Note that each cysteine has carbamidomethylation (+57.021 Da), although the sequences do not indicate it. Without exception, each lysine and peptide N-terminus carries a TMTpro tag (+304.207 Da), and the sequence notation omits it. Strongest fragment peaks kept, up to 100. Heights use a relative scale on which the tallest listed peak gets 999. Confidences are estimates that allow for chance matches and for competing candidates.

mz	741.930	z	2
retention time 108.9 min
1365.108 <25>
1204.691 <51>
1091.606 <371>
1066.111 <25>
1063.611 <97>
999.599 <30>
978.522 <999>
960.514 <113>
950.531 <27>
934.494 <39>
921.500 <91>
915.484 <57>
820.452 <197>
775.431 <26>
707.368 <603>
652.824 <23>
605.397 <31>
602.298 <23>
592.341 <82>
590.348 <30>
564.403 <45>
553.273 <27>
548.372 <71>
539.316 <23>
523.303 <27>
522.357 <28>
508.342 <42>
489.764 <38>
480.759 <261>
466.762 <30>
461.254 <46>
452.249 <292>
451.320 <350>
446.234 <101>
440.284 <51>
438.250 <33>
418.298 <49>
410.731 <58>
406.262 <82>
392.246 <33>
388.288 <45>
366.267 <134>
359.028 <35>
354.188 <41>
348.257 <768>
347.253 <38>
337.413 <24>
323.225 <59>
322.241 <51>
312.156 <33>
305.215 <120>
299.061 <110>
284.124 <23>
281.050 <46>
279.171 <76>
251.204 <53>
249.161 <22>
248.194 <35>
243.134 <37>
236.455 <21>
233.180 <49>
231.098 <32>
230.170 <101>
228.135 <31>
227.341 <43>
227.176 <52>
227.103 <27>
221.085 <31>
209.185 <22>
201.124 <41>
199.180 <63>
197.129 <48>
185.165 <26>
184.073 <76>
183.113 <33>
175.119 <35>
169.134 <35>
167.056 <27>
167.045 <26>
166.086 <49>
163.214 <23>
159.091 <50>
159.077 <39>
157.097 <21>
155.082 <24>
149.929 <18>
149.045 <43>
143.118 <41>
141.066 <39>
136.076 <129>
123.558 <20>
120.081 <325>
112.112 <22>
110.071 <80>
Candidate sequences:
#1 TWDLTGLLLF 99%
Chemical formula: C66[13C]7H112N12[15N]2O18 | Theoretical neutral mass: 1481.8455 Da | Share of listed intensity explained: 41% | Backbone bonds with an ion: 9 of 9 | Protein: Contactin-associated protein 1 (Cntnap1, P97846) | Position in protein: 392-401 | Protein's organism: Rattus norvegicus
Marked peaks: y(1) +F at 166.086, y(2) +L at 279.171, b(1) +T at 406.262, b(2) +W at 592.341, b(3) +D at 707.368, b(4) +L at 820.452, b(5) +T at 921.500, b(6) +G at 978.522, b(7) +L at 1091.606, b(8) +L at 1204.691, b(6)-H2O at 960.514, a(6) at 950.531, a(7) at 1063.611, Imm-F at 120.081, Imm-W at 159.091, whole tag at 305.215

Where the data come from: The origin of the sample is Rattus norvegicus. Sample conditions: material: hippocampus; time: young adult (8 weeks old at start); tmt mix: ethanol gavage and water gavage rats; fraction: 20. The digestion used trypsin. Recorded on Q Exactive HF.